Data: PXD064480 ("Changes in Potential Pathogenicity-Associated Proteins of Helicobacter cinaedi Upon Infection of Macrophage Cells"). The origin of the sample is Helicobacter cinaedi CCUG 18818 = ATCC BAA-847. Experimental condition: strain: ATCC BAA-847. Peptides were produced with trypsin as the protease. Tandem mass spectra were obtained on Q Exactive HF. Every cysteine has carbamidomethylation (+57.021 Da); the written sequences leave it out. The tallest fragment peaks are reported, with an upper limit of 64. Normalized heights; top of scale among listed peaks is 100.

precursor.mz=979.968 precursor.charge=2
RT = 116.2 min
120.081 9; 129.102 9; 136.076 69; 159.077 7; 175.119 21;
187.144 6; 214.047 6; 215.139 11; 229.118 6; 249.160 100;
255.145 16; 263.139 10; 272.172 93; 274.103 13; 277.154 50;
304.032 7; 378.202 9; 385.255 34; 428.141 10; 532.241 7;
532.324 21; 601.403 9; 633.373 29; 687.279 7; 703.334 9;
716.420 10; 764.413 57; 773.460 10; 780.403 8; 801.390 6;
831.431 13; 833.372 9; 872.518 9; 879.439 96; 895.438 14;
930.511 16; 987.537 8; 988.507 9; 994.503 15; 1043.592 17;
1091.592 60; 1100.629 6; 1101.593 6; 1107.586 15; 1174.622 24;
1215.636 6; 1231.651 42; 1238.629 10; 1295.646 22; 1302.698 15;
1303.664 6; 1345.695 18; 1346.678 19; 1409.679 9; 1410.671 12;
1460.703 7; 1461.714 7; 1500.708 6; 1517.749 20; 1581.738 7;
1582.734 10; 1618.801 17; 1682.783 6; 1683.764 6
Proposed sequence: YLTGDNGMLVDM[+15.9949]TFLPR
Certainty: 70%
Other candidates: YLTGDNGM[+15.9949]LVDMTFLPR (confidence 25%)
The peaks do not settle the modification site.
Matched peaks under the best match: F immonium (120.08), Y immonium (136.08), internal TG (159.08), y1+ (175.12), internal LT-CO (187.14), internal LT (215.14), a2+ (249.16), y2-NH3+ (255.15), y2+ (272.17), internal TGD (274.10), b2+ (277.15), b3+ (378.20), y3+ (385.26), b5-H2O+ (532.24), y4+ (532.32), y5+ (633.37), y6+ (780.40), y7-CH4SO+ (831.43), y7+ (895.44), y8+ (994.50), y9-CH4SO+ (1043.59), y9+ (1107.59), y10-CH4SO+ (1174.62), y11-CH4SO+ (1231.65), y10+ (1238.63), y11+ (1295.65), y12-CH4SO+ (1345.70), y12+ (1409.68), y12+ isotope (1410.67), y14-CH4SO+ (1517.75), y14+ (1581.74), y14+ isotope (1582.73), y15+ (1682.78)